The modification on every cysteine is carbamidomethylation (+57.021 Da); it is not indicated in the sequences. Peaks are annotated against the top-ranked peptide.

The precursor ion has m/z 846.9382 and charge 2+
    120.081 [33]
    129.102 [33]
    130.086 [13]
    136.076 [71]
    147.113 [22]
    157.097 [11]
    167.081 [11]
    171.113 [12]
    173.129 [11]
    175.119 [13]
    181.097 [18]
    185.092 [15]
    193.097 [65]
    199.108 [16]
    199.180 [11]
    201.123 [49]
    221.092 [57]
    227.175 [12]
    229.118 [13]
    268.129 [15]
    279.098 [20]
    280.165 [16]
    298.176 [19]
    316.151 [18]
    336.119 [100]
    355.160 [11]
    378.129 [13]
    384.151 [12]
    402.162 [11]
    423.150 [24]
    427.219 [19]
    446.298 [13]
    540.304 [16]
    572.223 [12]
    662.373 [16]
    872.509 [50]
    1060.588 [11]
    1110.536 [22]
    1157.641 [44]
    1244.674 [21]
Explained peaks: 147.113 [y1 +K] | 446.298 [y4 +LSV] | 662.373 [y6 +SE] | 872.509 [y8 +PL] | 1060.588 [y10 +ST] | 1157.641 [y11 +P] | 1244.674 [y12 +S] | 221.092 [b2 +GY] | 336.119 [b3 +D] | 129.102 [y1-H2O] | 130.086 [y1-NH3] | 193.097 [a2] | 157.097 [int. SP-CO] | 167.081 [int. SP-H2O] | 171.113 [int. TP-CO] | 173.129 [int. IS-CO] | 181.097 [int. TP-H2O] | 185.092 [int. SP] | 199.108 [int. TP] | 201.123 [int. IS] | 229.118 [int. DI] | 279.098 [int. YD] | 280.165 [int. ISP-H2O] | 298.176 [int. ISP] | 316.151 [int. DIS] | 427.219 [int. PLSE] | 540.304 [int. PLSEL] | 136.076 [imm Y]
Assignment: GYDISPSTPLSELSVK
Estimated probability: 0.99
Calculated monoisotopic mass: 1691.8618 Da
Bond coverage: 9 of 15
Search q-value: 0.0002
Residues whose order the peaks leave open: G1-Y2, S7-T8, P9-L10, S11-E12, L13-V15

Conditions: Digestion enzyme: trypsin. Which instrument? Q Exactive.